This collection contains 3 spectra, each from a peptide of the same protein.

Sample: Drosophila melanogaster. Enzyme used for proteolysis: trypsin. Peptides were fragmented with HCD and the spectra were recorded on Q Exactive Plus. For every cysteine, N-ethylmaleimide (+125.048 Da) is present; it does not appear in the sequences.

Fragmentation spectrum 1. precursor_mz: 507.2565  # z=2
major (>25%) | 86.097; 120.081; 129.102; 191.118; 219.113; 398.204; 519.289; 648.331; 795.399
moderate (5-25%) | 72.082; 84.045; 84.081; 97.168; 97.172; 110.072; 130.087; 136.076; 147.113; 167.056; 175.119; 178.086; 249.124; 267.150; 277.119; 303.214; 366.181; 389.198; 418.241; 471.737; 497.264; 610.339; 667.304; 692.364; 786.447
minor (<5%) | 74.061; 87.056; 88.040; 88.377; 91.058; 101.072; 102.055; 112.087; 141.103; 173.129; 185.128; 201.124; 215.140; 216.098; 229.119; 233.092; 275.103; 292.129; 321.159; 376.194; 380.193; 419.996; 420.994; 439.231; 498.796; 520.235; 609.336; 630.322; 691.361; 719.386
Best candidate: AFFETDRK
Assignment confidence: 99%
Matched peaks:
m/z 147.113: y1
m/z 303.214: y2
m/z 418.241: y3
m/z 519.289: y4
m/z 648.331: y5
m/z 795.399: y6
m/z 398.204: y6++
m/z 471.737: y7++
m/z 219.113: b2
m/z 366.181: b3
m/z 129.102: y1-H2O
m/z 130.087: y1-NH3
m/z 630.322: y5-H2O
m/z 389.198: y6-H2O++
m/z 191.118: a2
m/z 249.124: FE-CO internal
m/z 277.119: FE internal
m/z 74.061: T immonium
m/z 84.045: E-H2O immonium
m/z 84.081: K-NH3 immonium
m/z 88.040: D immonium
m/z 102.055: E immonium
m/z 112.087: R-NH3 immonium
m/z 120.081: F immonium

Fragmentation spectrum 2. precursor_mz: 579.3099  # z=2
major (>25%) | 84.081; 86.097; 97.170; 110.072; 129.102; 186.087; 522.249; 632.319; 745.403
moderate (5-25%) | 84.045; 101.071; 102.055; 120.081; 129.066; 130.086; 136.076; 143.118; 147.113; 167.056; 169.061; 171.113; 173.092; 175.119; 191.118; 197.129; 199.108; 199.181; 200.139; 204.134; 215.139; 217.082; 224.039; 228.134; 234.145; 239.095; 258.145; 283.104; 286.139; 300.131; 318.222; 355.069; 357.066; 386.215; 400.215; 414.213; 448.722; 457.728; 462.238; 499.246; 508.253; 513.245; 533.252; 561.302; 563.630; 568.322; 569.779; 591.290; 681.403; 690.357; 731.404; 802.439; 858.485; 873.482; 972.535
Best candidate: GQNLLVM(ox)PNR
Assignment confidence: 99%
Matched peaks:
m/z 175.119: y1
m/z 386.215: y3
m/z 533.252: y4
m/z 632.319: y5
m/z 745.403: y6
m/z 858.485: y7
m/z 972.535: y8
m/z 186.087: b2
m/z 300.131: b3
m/z 568.322: y5-CH4SO
m/z 681.403: y6-CH4SO
m/z 169.061: b2-NH3
m/z 283.104: b3-NH3
m/z 84.045: Q-NH3 immonium
m/z 86.097: L/I immonium
m/z 101.071: Q immonium

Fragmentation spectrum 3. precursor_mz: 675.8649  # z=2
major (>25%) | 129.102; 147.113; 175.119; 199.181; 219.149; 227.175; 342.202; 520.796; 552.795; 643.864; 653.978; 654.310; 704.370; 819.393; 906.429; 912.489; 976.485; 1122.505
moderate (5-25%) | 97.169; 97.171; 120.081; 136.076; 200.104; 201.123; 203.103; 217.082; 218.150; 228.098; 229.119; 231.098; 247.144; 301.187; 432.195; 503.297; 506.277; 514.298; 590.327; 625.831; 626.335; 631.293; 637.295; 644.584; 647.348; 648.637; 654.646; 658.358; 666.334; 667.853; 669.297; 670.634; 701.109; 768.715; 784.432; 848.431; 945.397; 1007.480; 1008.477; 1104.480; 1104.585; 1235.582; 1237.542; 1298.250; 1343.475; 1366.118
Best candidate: FVKQDQVAIM(ox)R
Assignment confidence: 99%
Matched peaks:
m/z 175.119: y1
m/z 506.277: y4
m/z 848.431: y7
m/z 976.485: y8
m/z 1104.585: y9
m/z 552.795: y9++
m/z 247.144: b2
m/z 503.297: b4
m/z 784.432: y7-CH4SO
m/z 912.489: y8-CH4SO
m/z 520.796: y9-CH4SO++
m/z 219.149: a2
m/z 643.864: precursor-CH4SO++
m/z 120.081: F immonium

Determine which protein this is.
Elongation factor 1 alpha-like factor (eRF3, P91944).

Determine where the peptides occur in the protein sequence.
AFFETDRK (266-273), GQNLLVMPNR (452-461), FVKQDQVAIMR (569-579).

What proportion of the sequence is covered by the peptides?
29/619 residues (5%).